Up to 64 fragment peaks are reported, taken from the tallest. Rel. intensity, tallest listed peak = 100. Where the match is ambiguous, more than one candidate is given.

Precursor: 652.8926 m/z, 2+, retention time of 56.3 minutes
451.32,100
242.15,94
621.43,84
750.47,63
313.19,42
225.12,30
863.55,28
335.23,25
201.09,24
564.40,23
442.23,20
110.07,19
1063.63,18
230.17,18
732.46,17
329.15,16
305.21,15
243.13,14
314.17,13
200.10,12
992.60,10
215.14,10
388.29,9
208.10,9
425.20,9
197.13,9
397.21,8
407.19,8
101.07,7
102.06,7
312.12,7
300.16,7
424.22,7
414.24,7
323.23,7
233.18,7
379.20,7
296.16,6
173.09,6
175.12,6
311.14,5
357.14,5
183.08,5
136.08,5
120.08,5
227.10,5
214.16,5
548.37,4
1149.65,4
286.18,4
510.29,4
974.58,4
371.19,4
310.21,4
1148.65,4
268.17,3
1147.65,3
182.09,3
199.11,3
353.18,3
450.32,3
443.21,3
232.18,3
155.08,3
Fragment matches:
  451.32 y1 +K(+304.21)
  564.40 y2 +L
  621.43 y3 +G
  750.47 y4 +E
  863.55 y5 +I
  992.60 y6 +E
  1063.63 y7 +A
  242.15 b2 +LQ
  313.19 b3 +A
  442.23 b4 +E
  732.46 y4-H2O
  974.58 y6-H2O
  225.12 b2-NH3
  296.16 b3-NH3
  424.22 b4-H2O
  425.20 b4-NH3
  214.16 a2
  414.24 a4
  173.09 int(AE-CO)
  183.08 int(AE-H2O)
  200.10 int(QA)
  201.09 int(AE)
  215.14 int(EI-CO)
  243.13 int(EI)
  300.16 int(IEG)
  311.14 int(QAE-H2O)
  314.17 int(AEI)
  329.15 int(QAE)
  101.07 Q immonium
  102.06 E immonium
  305.21 cleaved tag
Best match: LQAEIEGLK(+304.21)
Chance of being right: 0.99
Also possible: none close
Modified residues: a TMTpro tag on K9
Theoretical neutral mass: 1303.7672 Da
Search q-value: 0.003
Protein match: Keratin, type II cytoskeletal 8 (KRT8, P05787)

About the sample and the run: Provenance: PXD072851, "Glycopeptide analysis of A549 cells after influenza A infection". Host proteins cross-linked to influenza A haemagglutinin were knocked down by siRNA in A549 cells, and the effect on the host proteome and on haemagglutinin glycosylation after infection was measured. Full proteome and glycopeptide-enriched samples were TMT-labelled, pooled and pre-fractionated before LC-MS/MS; these runs are full-proteome fractions of one TMT set. Recorded for this sample: organism: Homo sapiens; influenza A virus; strain: A549; material: cells; fraction: F13. Protease: trypsin. For these spectra the fragmentation method was HCD.